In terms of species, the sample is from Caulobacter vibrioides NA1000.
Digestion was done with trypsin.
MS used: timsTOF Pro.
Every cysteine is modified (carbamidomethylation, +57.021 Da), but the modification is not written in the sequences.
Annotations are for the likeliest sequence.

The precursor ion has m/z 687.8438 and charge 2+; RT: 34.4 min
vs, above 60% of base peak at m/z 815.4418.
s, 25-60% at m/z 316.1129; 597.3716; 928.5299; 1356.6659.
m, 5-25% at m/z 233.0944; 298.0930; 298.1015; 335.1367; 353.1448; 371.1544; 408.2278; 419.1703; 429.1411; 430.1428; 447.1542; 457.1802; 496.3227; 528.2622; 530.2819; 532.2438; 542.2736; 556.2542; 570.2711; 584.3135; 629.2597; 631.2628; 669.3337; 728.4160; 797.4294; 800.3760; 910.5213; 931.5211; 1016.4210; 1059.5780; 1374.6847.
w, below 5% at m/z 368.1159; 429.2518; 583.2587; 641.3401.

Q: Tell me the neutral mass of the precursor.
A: From (m/z − 1.00728) × 2 we get 1373.673 Da.

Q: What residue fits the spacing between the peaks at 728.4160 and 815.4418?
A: Between the peaks lies a gap of 87.0258, matching serine (S), for which the residue mass is 87.0320.

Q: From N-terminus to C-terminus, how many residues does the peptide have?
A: 12 residues in total.

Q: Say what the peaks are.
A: 496.3227: y4+ | 597.3716: y5+ +T | 728.4160: y6+ +M | 815.4418: y7+ +S | 408.2278: y7++ | 928.5299: y8+ +L | 1059.5780: y9+ +M | 530.2819: y9++ | 316.1129: b3+ +EGE | 447.1542: b4+ +M | 1016.4210: b9+ | 797.4294: y7-H2O+ | 910.5213: y8-H2O+ | 298.1015: b3-H2O+ | 429.1411: b4-H2O+ | 629.2597: b6-H2O+ | 233.0944: int(MT)

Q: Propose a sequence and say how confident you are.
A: EGEMLSMTHVLK [99%]

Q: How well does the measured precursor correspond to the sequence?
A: Calc. m/z 687.8414, error +3.4 ppm.

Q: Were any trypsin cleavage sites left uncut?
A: No, none.